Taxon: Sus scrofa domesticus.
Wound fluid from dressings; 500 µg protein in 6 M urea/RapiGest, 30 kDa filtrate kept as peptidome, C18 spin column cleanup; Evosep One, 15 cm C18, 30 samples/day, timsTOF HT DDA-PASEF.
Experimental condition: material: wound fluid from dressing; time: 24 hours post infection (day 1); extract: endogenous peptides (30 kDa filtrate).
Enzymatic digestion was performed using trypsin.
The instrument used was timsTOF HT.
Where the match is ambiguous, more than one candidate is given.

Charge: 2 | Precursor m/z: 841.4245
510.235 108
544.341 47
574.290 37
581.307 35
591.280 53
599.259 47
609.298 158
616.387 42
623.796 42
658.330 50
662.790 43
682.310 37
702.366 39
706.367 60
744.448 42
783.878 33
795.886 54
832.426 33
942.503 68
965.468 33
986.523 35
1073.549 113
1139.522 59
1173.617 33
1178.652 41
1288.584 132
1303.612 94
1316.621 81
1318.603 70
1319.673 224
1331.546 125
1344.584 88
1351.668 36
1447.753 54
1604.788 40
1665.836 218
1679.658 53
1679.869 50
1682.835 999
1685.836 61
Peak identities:
| m/z | ion |
|---|---|
| 544.34 | y5 |
| 986.52 | y9 |
| 1073.55 | y10 +S |
| 1319.67 | y12 +FV |
| 1447.75 | y13 +Q |
| 510.24 | b4 |
| 609.30 | b5 +V |
| 591.28 | b5-H2O |
| 581.31 | a5 |
| 832.43 | parent-H2O(2+) |
Ranking: {"FSQFVSENQAALKVN": "90%"}
Modified residues: none
Calculated mass: 1680.8471 Da
Precursor mass error: -7.5 ppm
Matched intensity: 23%
Cleavages seen: 6 of 14
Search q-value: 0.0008
Cleavage: one end was not made by the enzyme
Residues whose order the peaks leave open: F1-S2, E7-A10, A11-N15